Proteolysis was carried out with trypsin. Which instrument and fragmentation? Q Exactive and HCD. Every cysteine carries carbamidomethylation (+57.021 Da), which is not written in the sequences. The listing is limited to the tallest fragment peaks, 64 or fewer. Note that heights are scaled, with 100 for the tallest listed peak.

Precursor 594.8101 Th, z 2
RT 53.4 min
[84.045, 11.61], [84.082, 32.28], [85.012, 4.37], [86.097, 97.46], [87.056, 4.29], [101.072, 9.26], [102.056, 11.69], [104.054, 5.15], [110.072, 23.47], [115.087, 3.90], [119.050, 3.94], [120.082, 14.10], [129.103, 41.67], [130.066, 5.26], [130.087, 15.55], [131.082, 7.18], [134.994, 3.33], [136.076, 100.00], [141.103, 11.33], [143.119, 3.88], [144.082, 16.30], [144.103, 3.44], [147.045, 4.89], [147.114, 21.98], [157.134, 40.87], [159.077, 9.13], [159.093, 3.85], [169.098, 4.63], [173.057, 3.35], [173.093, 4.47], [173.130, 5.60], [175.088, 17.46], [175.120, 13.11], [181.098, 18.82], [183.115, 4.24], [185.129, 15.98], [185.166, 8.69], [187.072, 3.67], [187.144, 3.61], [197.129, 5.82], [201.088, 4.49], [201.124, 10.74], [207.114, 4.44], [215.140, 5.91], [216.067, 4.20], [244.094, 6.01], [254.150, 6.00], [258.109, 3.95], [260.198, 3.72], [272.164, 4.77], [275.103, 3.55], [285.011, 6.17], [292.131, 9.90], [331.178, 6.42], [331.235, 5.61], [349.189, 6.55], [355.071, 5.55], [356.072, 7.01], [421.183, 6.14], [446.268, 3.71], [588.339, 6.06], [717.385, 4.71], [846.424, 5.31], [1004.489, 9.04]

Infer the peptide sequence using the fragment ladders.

Precursor: m/z 594.8101; charge: 2+; neutral mass: 1187.606 Da.

From the C-terminus, the y series, with water plus one proton (19.018) as its origin:
y1 147.114: +128.096 = K
y2 260.198: +113.084 = L/I
y3 331.235: +71.037 = A
y4 446.268: +115.033 = D
y6 588.339: +142.071 = maybe A + A
y7 717.385: +129.046 = E
y8 846.424: +129.039 = E
y10 1004.489: +158.065 = tentatively A + S, or G + T, order unknown
From the last y ion up to MH+: 184.12 = tentatively A + L/I, order unknown

From a start of one proton (1.007), the b ions read from the N-terminal end:
b2 185.129: +184.122 = tentatively A + L/I, order unknown
b3 272.164: +87.035 = S

b 272.164 plus y 846.424 differs from the neutral mass plus two protons by 71.03 = A

That gives (184.122 Da)SAEE(142.071 Da)DALK; these steps do not settle the rest. Any L could be I.

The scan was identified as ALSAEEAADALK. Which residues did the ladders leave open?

184.122: AL, 184.121 by calculation
142.071: AA, 142.074 by calculation
Whole peptide: calculated 1187.603 Da, measured 1187.606.

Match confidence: 99%
Fragment annotation: 147.114 y1, 260.198 y2, 331.235 y3, 446.268 y4, 588.339 y6, 717.385 y7, 846.424 y8, 1004.489 y10, 185.129 b2, 272.164 b3, 129.103 y1-H2O, 130.087 y1-NH3, 254.150 b3-H2O, 157.134 a2, 258.109 internal-AAD, 84.045 immonium E-H2O, 84.082 immonium K-NH3, 86.097 immonium L/I, 102.056 immonium E